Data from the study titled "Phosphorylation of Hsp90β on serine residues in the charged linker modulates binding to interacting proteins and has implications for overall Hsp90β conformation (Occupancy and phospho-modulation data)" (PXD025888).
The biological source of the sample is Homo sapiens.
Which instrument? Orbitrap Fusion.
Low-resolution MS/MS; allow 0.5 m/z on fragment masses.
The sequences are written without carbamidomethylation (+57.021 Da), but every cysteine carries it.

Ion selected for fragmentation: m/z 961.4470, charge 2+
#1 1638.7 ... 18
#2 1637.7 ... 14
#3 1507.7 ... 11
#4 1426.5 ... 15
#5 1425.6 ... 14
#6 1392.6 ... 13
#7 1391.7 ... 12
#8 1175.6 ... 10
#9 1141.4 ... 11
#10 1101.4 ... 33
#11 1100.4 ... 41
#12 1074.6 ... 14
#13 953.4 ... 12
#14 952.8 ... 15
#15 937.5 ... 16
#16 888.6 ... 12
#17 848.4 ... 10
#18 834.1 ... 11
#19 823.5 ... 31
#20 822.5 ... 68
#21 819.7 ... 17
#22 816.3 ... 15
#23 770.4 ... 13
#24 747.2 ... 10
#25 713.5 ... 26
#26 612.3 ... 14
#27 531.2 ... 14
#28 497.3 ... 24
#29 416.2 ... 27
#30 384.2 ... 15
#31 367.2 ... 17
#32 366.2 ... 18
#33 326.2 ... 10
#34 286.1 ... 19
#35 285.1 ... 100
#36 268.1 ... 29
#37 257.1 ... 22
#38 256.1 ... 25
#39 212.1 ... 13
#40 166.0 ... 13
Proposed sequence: FHMDSETHDPIDLQTK(+8)
Estimated probability: 99%
Other contenders: none
Formula: C76[13C]6H124N20[15N]2O29S; Calculated monoisotopic mass: 1920.8767 Da; Precursor error: +1.4 ppm; Intensity explained: 78%; Bond coverage: 11 of 15; Order taken from the database: F1-H2, S5-E6, P10-I11, T15-K16
Interpreted peaks:
#1 1638.7 ... 18 <a14>
#2 1637.7 ... 14 <y14>
#3 1507.7 ... 11 <?>
#4 1426.5 ... 15 <b12 iso1>
#5 1425.6 ... 14 <b12>
#6 1392.6 ... 13 <?>
#7 1391.7 ... 12 <y12>
#8 1175.6 ... 10 <y10>
#9 1141.4 ... 11 <?>
#10 1101.4 ... 33 <b9 iso1>
#11 1100.4 ... 41 <b9>
#12 1074.6 ... 14 <y9>
#13 953.4 ... 12 <?>
#14 952.8 ... 15 <parent-H2O^2>
#15 937.5 ... 16 <y8>
#16 888.6 ... 12 <?>
#17 848.4 ... 10 <b7>
#18 834.1 ... 11 <b14^2>
#19 823.5 ... 31 <y7 iso1>
#20 822.5 ... 68 <y7>
#21 819.7 ... 17 <y14^2>
#22 816.3 ... 15 <?>
#23 770.4 ... 13 <?>
#24 747.2 ... 10 <b6>
#25 713.5 ... 26 <b12^2>
#26 612.3 ... 14 <y5>
#27 531.2 ... 14 <b4>
#28 497.3 ... 24 <y4>
#29 416.2 ... 27 <b3>
#30 384.2 ... 15 <y3>
#31 367.2 ... 17 <?>
#32 366.2 ... 18 <y3-H2O>
#33 326.2 ... 10 <?>
#34 286.1 ... 19 <?>
#35 285.1 ... 100 <b2>
#36 268.1 ... 29 <b2-NH3>
#37 257.1 ... 22 <?>
#38 256.1 ... 25 <y2>
#39 212.1 ... 13 <?>
#40 166.0 ... 13 <?>